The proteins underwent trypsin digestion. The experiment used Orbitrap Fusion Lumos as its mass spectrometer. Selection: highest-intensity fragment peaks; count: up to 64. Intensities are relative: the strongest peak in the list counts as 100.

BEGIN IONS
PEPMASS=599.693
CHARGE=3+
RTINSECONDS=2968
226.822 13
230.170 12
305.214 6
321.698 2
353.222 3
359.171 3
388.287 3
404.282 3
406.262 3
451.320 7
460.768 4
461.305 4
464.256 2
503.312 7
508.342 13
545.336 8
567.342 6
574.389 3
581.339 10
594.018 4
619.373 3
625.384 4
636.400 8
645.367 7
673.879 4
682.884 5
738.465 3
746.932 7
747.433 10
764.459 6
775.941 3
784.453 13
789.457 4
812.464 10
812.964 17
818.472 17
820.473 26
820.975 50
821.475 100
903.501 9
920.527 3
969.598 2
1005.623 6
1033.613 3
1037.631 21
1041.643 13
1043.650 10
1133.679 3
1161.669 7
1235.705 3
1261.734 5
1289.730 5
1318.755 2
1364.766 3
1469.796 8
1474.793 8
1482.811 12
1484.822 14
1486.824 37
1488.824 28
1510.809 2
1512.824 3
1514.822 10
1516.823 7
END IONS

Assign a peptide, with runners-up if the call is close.
- [+304.2071]-TRPFNIQQGK[+304.2071]: firm

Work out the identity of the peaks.
305.214 [tag ion], 321.698 [b3-NH3²⁺], 406.262 [b1], 451.320 [y1], 460.768 [b5²⁺], 508.342 [y2], 545.336 [b2-NH3], 581.339 [b7²⁺], 594.018 [precursor-NH3³⁺], 619.373 [y3-NH3], 636.400 [y3], 645.367 [b8²⁺], 673.879 [b9²⁺], 747.433 [y4-NH3], 764.459 [y4], 789.457 [b4-NH3], 903.501 [b5-NH3], 920.527 [b5], 1033.613 [b6], 1133.679 [a7], 1161.669 [b7], 1235.705 [y8], 1261.734 [a8], 1289.730 [b8]

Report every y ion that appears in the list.
y1, y2, y3, y4 and y8.